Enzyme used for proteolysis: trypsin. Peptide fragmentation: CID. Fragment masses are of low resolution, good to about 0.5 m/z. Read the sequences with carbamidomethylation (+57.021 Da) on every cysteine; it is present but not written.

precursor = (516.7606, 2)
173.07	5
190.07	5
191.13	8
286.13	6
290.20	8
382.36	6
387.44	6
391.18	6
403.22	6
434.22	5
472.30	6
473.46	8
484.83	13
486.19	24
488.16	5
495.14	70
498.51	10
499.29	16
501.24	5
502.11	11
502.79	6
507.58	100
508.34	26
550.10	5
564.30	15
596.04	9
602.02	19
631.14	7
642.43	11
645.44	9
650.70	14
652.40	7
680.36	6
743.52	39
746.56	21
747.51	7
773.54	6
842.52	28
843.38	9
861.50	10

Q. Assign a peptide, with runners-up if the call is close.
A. [Carbamyl]-FVTNFYAK - fairly confident, 85%

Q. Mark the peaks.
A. {"b1": 191.13, "b2": 290.20, "b3": 391.18, "precursor-H2O++": 507.58, "y5": 642.43, "b5": 652.40, "y6": 743.52, "y7": 842.52, "y7 iso1": 843.38}

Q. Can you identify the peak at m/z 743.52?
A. Ion y6 is the peak at m/z 743.52: the last 6 residues (TNFYAK), charge 1+.

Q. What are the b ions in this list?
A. b1, b2, b3 and b5.